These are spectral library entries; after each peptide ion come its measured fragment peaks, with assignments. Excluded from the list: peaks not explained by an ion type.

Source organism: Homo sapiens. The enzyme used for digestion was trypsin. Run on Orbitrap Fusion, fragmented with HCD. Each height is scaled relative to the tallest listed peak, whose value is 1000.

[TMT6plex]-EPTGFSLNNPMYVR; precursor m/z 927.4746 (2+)
- [136.076,29] imm Y
- [175.119,144] y1
- [229.100,25] internal-PM
- [230.170,455] cleaved tag
- [331.218,372] a1
- [359.212,717] b1
- [392.163,37] internal-PMY
- [420.225,29] y3-NH3
- [437.251,33] y3
- [557.315,38] b3
- [614.333,49] b4
- [648.319,48] y5-NH3
- [665.345,132] y5
- [733.410,53] a5
- [748.372,55] y13²⁺
- [761.405,83] b5
- [779.386,58] y6
- [848.433,84] b6
- [893.432,84] y7
- [918.466,92] parent-H2O²⁺
- [918.966,149] parent-NH3²⁺
- [961.521,56] b7
- [1006.509,67] y8
- [1075.563,82] b8
- [1093.544,143] y9
- [1172.590,27] b9-NH3
- [1189.607,175] b9
- [1240.612,39] y10
- [1297.635,138] y11
- [1398.680,76] y12
- [1417.695,29] b11
- [1477.723,41] y13-H2O
- [1478.709,61] y13-NH3
- [1495.736,1000] y13
- [1580.762,46] b12
Match probability: 0.99

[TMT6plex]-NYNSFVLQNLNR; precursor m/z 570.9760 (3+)
- [120.081,775] imm F
- [136.075,40] imm Y
- [175.119,109] y1
- [230.170,136] cleaved tag
- [242.150,79] internal-LQ
- [243.108,36] internal-QN
- [272.135,86] y2-NH3
- [289.162,112] y2
- [344.213,115] b1
- [356.192,45] internal-LQN
- [402.245,104] y3
- [479.279,37] a2
- [499.260,75] y4-NH3
- [507.276,199] b2
- [516.289,417] y4
- [621.319,335] b3
- [627.320,223] y5-NH3
- [644.347,614] y5
- [680.355,119] a4
- [690.341,445] b4-H2O
- [708.352,936] b4
- [740.401,84] y6-NH3
- [757.432,1000] y6
- [827.425,196] a5
- [837.411,113] b5-H2O
- [838.398,87] b5-NH3
- [839.475,47] y7-NH3
- [855.420,868] b5
- [856.501,420] y7
- [926.494,71] a6
- [954.489,396] b6
- [1003.565,81] y8
- [1067.568,64] b7
Match probability: 0.99

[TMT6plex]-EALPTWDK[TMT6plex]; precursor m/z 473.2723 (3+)
- [102.055,32] imm E
- [159.092,369] imm W
- [171.113,44] internal-PT-CO
- [181.097,21] internal-PT-H2O
- [199.108,36] internal-PT
- [230.170,177] cleaved tag
- [330.681,109] y3-NH3²⁺
- [331.217,25] a1
- [359.213,118] b1
- [376.276,495] y1
- [402.255,74] a2
- [429.242,29] y5-H2O²⁺
- [430.250,576] b2
- [491.303,665] y2
- [515.339,149] a3
- [543.334,1000] b3
- [640.388,41] b4
- [677.383,343] y3
- [713.441,47] a5
- [723.425,110] b5-H2O
- [741.433,177] b5
- [760.419,28] y4-H2O
- [778.430,104] y4
- [857.473,25] y5-H2O
Match probability: 0.90